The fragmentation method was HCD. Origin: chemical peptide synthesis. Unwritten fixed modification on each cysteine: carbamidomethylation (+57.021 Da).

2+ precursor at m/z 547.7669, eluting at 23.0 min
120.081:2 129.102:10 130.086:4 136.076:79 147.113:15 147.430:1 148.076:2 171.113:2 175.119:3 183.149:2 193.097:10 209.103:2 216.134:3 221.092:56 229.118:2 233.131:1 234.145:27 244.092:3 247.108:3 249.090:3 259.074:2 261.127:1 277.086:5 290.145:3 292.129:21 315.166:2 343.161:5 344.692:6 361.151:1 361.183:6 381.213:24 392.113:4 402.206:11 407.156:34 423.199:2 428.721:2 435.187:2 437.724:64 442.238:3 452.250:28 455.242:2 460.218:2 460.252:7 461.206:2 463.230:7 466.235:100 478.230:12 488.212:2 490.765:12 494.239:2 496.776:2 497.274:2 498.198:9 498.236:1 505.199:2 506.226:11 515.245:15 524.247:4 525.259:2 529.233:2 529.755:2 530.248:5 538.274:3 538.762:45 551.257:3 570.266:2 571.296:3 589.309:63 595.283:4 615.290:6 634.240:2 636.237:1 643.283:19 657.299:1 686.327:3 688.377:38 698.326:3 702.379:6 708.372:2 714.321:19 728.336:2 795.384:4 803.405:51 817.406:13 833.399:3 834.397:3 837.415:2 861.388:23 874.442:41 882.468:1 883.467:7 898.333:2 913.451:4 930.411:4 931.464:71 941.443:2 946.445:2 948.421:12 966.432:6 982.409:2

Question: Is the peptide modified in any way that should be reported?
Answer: Negative.

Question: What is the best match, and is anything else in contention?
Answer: YGADVHAFSK
ID confidence: almost certain

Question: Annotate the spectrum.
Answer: 466.235 = y9++ | 136.076 = imm(Y) | 931.464 = y9 | 437.724 = y8++ | 589.309 = y5 | 221.092 = b2 | 803.405 = y7 | 538.762 = p-H2O++ | 874.442 = y8 | 688.377 = y6 | 407.156 = b4 | 452.250 = y4 | 234.145 = y2 | 381.213 = y3 | 861.388 = b8 | 292.129 = b3 | 643.283 = b6 | 714.321 = b7 | 147.113 = y1 | 948.421 = b9 | 478.230 = a5 | 506.226 = b5 | 402.206 = y7++ | 193.097 = a2 | 129.102 = y1-H2O | 615.290 = a6 | 344.692 = y6++ | 343.161 = GADV internal | 130.086 = y1-NH3 | 913.451 = y9-H2O | 930.411 = b9-H2O | 216.134 = y2-H2O | 571.296 = y5-H2O | 244.092 = GAD internal | 686.327 = a7 | 833.399 = a8 | 488.212 = b5-H2O | 428.721 = y8-H2O++ | 209.103 = HA internal | 120.081 = imm(F) | 423.199 = ADVH internal | 455.242 = VHAF internal

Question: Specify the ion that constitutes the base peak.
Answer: For m/z 466.235, the assignment is y9++: the last 9 residues (GADVHAFSK), charge 2+.

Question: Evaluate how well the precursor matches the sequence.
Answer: Since the calculated m/z is 547.7669, the error works out to 0.0 ppm.